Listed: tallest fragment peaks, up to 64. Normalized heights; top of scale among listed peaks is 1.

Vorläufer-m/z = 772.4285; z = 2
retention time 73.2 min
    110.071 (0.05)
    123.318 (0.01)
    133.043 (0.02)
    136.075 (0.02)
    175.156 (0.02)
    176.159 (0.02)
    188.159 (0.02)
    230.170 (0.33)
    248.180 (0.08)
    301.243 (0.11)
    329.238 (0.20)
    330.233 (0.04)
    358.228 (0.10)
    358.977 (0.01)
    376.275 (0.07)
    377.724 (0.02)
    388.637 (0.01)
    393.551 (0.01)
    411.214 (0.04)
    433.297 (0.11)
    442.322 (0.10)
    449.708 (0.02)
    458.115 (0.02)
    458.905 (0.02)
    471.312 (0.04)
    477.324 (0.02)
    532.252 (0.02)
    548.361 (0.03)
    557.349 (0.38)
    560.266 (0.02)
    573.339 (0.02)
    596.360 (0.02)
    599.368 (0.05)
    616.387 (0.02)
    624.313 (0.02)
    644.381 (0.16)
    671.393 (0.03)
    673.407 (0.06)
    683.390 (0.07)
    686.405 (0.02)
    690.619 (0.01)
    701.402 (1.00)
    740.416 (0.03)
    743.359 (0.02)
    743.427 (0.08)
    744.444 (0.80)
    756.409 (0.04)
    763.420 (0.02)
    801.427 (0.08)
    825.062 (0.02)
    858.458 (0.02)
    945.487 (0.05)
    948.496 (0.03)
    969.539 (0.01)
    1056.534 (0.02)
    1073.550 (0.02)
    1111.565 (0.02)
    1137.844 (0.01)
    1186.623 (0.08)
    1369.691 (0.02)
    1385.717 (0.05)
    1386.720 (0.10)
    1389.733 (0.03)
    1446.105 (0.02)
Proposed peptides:
* [+229.1629]-QLQSDFYGK[+229.1629] 99%
Modified residues: a TMT 6/10/11-plex tag on the N-terminus and a TMT 6/10/11-plex tag on K9 | Calculated monoisotopic mass: 1542.8448 Da | Bond coverage: 8 of 8 | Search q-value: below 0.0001 | Source protein: Early endosome antigen 1 (EEA1, A0ABI7XHW7) | Organism: Felis catus | Observed mass: 1542.842 Da
What each peak is: [(230.170, "cleaved tag"), (433.297, "y2+"), (358.228, "b1+"), (801.427, "b5+"), (743.427, "y4+"), (1186.623, "y8+"), (376.275, "y1+"), (945.487, "y6+"), (599.368, "b3+"), (330.233, "a1+"), (471.312, "b2+"), (948.496, "b6+"), (1073.550, "y7+"), (763.420, "parent-H2O++"), (596.360, "y3+"), (858.458, "y5+"), (686.405, "b4+"), (1111.565, "b7+"), (136.075, "Imm-Y")]

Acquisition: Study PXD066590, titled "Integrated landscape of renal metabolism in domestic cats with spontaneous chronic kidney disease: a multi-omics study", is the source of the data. In terms of species, the sample is from Felis catus. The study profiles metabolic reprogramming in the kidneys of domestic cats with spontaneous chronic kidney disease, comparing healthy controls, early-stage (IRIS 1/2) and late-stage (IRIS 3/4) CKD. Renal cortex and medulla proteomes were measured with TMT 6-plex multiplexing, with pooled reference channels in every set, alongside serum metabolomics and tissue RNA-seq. Sample conditions: material: kidney cortex. Digested with trypsin. The instrument was Orbitrap Fusion Lumos.